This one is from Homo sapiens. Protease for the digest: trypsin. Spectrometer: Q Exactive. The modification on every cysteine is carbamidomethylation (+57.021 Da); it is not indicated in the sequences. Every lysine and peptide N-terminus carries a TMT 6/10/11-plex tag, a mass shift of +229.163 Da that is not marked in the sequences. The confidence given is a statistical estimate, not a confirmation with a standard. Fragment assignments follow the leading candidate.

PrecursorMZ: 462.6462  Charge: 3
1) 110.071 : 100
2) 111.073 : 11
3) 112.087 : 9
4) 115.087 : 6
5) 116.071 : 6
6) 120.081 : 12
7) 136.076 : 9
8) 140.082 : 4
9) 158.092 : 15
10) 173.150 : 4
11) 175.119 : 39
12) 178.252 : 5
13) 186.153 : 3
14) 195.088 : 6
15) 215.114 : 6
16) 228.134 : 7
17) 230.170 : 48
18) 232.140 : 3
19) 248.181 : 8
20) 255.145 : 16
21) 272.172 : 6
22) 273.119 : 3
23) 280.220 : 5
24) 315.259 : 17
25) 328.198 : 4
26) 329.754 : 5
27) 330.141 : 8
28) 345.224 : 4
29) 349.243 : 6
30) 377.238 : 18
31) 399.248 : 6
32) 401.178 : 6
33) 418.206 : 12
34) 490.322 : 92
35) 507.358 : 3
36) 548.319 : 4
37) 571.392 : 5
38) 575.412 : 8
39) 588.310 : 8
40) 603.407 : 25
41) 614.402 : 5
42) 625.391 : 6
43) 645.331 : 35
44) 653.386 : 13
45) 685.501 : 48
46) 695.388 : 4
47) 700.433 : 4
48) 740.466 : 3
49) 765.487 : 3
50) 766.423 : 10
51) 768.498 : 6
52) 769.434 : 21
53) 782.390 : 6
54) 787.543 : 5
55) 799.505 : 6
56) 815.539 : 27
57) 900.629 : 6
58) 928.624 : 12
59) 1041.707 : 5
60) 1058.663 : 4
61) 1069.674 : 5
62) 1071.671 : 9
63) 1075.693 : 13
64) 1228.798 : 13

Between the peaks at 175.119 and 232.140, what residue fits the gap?
The two peaks differ by 57.021; this matches glycine (G), residue mass 57.021.

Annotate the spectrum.
112.087: imm. R-NH3, 158.092: y1-NH3+, 175.119: y1+, 215.114: y2-NH3+, 230.170: whole tag, 232.140: y2+, 328.198: y3-NH3+, 345.224: y3+, 571.392: y5+, 700.433: y6+, 787.543: a3+, 799.505: y7+, 815.539: b3+, 900.629: a4+, 928.624: b4+, 1041.707: b5+

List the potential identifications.
KVEIIIGR [99%]

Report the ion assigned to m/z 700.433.
The ion y6+ gives the peak at m/z 700.433; it corresponds to the last 6 residues (EIIIGR), charge 1+.

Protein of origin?
Mucosa-associated lymphoid tissue lymphoma translocation protein 1 (MALT1, Q9UDY8), residues 303 to 310.